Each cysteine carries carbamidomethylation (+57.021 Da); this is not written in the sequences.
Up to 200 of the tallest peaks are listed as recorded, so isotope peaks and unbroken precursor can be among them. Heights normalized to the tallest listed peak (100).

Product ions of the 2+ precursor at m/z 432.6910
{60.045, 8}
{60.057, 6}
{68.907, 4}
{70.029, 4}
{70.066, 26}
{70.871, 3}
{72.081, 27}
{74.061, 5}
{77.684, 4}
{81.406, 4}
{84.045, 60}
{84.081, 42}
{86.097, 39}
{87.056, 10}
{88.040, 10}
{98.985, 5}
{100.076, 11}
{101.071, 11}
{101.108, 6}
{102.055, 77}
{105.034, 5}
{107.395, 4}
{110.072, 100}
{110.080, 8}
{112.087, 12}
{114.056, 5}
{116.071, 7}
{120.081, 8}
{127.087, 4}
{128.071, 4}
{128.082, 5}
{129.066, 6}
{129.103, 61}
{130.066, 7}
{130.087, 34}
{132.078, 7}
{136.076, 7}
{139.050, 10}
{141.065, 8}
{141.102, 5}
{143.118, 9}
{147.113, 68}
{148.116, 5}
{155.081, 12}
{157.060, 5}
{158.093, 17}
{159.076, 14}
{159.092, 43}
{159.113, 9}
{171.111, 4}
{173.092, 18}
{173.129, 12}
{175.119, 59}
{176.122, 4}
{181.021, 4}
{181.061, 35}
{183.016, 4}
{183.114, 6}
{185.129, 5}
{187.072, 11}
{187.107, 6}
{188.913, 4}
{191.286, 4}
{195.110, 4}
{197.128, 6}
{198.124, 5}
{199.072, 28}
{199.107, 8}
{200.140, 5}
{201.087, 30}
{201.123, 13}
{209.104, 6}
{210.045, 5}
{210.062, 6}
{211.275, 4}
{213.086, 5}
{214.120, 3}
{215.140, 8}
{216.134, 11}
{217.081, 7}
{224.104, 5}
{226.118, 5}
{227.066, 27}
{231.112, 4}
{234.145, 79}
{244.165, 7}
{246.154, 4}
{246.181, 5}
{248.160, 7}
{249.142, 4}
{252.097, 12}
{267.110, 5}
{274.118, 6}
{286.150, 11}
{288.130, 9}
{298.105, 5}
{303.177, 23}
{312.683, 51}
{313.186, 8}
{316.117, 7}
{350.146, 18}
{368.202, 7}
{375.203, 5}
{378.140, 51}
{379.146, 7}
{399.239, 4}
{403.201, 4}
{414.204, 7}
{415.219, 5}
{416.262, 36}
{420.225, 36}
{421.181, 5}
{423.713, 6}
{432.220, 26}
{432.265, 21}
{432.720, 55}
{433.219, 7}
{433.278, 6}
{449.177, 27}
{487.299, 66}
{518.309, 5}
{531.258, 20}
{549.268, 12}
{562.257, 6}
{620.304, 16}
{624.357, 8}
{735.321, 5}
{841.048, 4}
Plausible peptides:
1) EDAEWSK [very strong]
Chemical formula: C37H53N9O15
Calculated monoisotopic mass: 863.3661 Da
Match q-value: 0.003
Measured neutral mass: 863.367 Da
Peak identities:
60.05	imm. S
84.05	imm. E-H2O
84.08	imm. K-NH3
88.04	imm. D
101.11	imm. K
102.06	a1
129.10	y1-H2O
130.09	y1-NH3
147.11	y1
148.12	y1 isotope
159.09	imm. W
216.13	y2-H2O
217.08	a2
227.07	b2-H2O
234.15	y2
298.11	b3-H2O
316.12	b3
403.20	y3-NH3
420.23	y3
531.26	y4-H2O
549.27	y4
620.30	y5

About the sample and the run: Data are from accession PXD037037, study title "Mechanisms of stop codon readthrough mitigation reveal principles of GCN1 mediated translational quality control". The study's record names Caenorhabditis elegans and Homo sapiens. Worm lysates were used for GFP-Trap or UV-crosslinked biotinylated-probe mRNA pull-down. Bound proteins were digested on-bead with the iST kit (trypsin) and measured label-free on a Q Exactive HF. Proteins were proteolysed with trypsin. MS/MS on Q Exactive HF, fragmentation by HCD.